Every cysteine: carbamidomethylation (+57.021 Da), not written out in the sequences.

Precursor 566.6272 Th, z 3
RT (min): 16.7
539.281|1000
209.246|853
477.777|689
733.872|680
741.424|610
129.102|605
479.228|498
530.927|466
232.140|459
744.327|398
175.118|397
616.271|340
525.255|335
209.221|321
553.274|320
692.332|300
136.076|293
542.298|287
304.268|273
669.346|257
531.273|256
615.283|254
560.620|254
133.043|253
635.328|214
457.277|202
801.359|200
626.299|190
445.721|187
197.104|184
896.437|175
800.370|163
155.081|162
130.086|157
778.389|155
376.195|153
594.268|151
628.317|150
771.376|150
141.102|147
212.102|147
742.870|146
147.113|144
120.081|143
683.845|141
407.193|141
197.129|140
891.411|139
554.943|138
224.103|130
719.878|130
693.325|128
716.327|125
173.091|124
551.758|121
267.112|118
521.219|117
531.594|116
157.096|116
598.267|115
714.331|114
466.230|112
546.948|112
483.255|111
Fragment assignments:
175.12 → y1
232.14 → y2
741.42 → y7
477.78 → y9++
542.30 → y10++
635.33 → y12++
742.87 → y14++
615.28 → b6
744.33 → b7
479.23 → b9++
669.35 → b13++
733.87 → b14++
683.85 → y13-NH3++
197.10 → b2-NH3
716.33 → a7
560.62 → p-H2O+++
Best candidate: GRTNGEEGRPLLGEGR, probability 99%
Molecular formula: C68H116N26O25
Calculated mass: 1696.8605 Da
Matched intensity: 35%
Bond coverage: 8 of 15
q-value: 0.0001
Source protein: Rhoptry protein ROP1 (TGGT1_309590, S7W7R3)
Residues: 434-449
Species: Toxoplasma gondii
Measured neutral mass: 1696.860 Da

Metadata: Species of origin: Toxoplasma gondii GT1. Recorded for this sample: material: tachyzoites. The protein sample was treated with trypsin for digestion. Analysis was carried out on Q Exactive.